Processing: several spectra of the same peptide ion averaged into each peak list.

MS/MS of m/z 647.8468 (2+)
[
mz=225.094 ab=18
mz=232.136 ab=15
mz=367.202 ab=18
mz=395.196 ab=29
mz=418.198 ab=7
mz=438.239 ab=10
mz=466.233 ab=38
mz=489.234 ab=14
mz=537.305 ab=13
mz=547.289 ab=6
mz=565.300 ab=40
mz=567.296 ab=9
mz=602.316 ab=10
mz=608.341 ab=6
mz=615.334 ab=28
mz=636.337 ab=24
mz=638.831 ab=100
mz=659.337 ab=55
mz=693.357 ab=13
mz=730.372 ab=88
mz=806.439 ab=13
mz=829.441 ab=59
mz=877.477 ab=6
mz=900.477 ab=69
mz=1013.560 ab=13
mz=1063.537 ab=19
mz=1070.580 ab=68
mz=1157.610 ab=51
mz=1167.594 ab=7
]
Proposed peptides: {"HSGLAVAGLAADGR": "99%"}
PTMs: none
Elemental formula: C54H91N19O18
Calculated monoisotopic mass: 1293.6789 Da
Intensity explained: 95%
Bond coverage: 11 of 13
Order not fixed by the main ion series: A11-D12, G13-R14
Identified fragments:
[
mz=225.094 ab=18 ann=b2+
mz=232.136 ab=15 ann=y2+
mz=367.202 ab=18 ann=a4+
mz=395.196 ab=29 ann=b4+
mz=418.198 ab=7 ann=y4+
mz=438.239 ab=10 ann=a5+
mz=466.233 ab=38 ann=b5+
mz=489.234 ab=14 ann=y5+
mz=537.305 ab=13 ann=a6+
mz=547.289 ab=6 ann=b6-H2O+
mz=565.300 ab=40 ann=b6+
mz=567.296 ab=9 ann=?
mz=602.316 ab=10 ann=y6+
mz=608.341 ab=6 ann=a7+
mz=615.334 ab=28 ann=?
mz=636.337 ab=24 ann=b7+
mz=638.831 ab=100 ann=precursor-H2O++
mz=659.337 ab=55 ann=y7+
mz=693.357 ab=13 ann=b8+
mz=730.372 ab=88 ann=y8+
mz=806.439 ab=13 ann=b9+
mz=829.441 ab=59 ann=y9+
mz=877.477 ab=6 ann=b10+
mz=900.477 ab=69 ann=y10+
mz=1013.560 ab=13 ann=y11+
mz=1063.537 ab=19 ann=b12+
mz=1070.580 ab=68 ann=y12+
mz=1157.610 ab=51 ann=y13+
mz=1167.594 ab=7 ann=?
]

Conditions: The material is from Zea mays. Dissociation method: CID.